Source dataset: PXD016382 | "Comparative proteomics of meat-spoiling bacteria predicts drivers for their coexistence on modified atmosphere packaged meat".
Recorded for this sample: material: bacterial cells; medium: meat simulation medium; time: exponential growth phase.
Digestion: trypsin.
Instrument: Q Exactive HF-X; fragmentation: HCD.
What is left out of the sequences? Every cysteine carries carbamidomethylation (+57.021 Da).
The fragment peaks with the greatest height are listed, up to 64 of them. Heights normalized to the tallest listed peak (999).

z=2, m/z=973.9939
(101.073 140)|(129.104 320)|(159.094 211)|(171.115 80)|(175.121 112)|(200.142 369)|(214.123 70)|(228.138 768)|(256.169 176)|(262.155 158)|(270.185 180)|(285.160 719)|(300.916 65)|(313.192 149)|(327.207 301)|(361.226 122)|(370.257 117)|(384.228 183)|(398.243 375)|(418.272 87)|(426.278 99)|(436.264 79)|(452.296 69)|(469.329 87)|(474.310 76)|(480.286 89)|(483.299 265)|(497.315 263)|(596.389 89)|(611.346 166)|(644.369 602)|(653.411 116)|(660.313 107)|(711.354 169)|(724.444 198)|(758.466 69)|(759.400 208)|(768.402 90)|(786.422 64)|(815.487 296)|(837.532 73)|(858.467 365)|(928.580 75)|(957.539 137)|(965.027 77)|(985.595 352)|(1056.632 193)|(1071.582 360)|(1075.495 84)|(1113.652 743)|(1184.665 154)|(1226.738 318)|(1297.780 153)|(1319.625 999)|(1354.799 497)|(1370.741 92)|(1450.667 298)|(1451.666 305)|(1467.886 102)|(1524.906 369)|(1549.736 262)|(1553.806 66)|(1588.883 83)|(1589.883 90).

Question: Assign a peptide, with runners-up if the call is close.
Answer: {"NIGIVMPFSNYPYFER": 0.99}

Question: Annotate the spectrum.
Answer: 175.121 is y1, 711.354 is y5, 1075.495 is y8, 1319.625 is y10, 660.313 is y10++, 1450.667 is y11, 1549.736 is y12, 228.138 is b2, 285.160 is b3, 398.243 is b4, 497.315 is b5, 480.286 is b5-NH3, 200.142 is a2, 270.185 is int GIV, 1451.666 is y11 13C